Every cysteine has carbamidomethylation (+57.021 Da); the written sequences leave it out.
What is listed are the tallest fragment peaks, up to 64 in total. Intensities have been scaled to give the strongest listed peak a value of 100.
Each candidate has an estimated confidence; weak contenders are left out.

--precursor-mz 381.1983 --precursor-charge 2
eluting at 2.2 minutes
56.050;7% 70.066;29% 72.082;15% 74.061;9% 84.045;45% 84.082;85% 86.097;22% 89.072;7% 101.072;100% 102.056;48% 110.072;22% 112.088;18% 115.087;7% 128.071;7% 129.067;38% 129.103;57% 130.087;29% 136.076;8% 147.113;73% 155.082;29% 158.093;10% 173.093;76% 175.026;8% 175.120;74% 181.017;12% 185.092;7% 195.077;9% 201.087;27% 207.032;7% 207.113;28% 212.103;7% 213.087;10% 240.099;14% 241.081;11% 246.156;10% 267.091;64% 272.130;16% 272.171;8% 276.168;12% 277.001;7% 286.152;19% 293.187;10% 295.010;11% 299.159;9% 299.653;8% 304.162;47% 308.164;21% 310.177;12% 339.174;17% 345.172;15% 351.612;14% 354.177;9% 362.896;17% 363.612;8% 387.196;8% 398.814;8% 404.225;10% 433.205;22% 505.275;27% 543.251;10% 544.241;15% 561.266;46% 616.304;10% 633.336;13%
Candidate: GAQTQTR
Conf.: 98%
PTMs: none
Theoretical neutral mass: 760.3828 Da
Precursor error: -0.9 ppm
Bond coverage: 5 of 6
Assignments: immonium T 74.061 | immonium Q-NH3 84.045 | a2 101.072 | immonium R-NH3 112.088 | b2 129.067 | y1-NH3 158.093 | y1 175.120 | b3-NH3 240.099 | y2 276.168 | y5-H2O++ 308.164 | y3 404.225 | y4 505.275 | y5-NH3 616.304 | y5 633.336

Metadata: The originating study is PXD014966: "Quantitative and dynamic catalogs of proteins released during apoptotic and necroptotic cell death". Sample source (organism): Homo sapiens. The sample: time: 7 h; method: label-free. The digesting enzyme was trypsin. Fragmentation technique: HCD.